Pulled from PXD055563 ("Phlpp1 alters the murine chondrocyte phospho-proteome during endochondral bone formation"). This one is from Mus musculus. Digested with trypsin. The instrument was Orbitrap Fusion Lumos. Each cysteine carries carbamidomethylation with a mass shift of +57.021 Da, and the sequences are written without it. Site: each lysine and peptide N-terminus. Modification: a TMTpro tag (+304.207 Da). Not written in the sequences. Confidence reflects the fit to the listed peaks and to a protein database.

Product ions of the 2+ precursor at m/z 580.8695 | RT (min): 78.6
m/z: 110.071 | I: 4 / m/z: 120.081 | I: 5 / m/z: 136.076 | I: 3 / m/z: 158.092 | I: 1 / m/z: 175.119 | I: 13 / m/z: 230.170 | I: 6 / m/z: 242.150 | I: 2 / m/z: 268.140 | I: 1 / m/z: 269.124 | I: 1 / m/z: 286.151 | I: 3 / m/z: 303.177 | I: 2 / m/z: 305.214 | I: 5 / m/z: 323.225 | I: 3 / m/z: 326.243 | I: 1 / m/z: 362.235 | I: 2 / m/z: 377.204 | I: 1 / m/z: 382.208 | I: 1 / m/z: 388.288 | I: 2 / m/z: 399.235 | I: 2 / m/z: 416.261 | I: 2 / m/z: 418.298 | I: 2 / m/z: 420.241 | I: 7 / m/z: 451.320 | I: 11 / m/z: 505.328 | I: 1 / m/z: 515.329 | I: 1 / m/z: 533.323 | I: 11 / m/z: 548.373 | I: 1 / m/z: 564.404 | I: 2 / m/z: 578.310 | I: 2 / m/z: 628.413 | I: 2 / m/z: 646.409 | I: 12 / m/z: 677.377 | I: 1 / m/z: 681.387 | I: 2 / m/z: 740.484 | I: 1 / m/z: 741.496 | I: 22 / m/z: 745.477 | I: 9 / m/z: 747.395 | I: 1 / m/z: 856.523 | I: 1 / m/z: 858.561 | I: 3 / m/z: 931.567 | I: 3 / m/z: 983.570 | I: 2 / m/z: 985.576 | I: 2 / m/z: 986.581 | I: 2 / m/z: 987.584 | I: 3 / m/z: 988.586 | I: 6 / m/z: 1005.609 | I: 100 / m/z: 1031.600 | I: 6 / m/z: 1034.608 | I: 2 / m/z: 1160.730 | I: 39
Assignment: DIIVLQR, probability 0.99
Modified residues: only the fixed ones
Precursor mass error: -0.4 ppm
Bonds covered: 6 of 6
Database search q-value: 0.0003
Protein match: Nitric oxide synthase-interacting protein (Nosip, Q9D6T0)
Residues: 272-278
Observed mass: 1159.724 Da
Peak identities:
mz,ion
158.092,y1-NH3
175.119,y1
286.151,y2-NH3
303.177,y2
305.214,cleaved tag
326.243,internal-IIV
399.235,y3-NH3
416.261,y3
420.241,b1
505.328,a2
515.329,y4
533.323,b2
628.413,y5
646.409,b3
741.496,y6
745.477,b4
858.561,b5
1160.730,p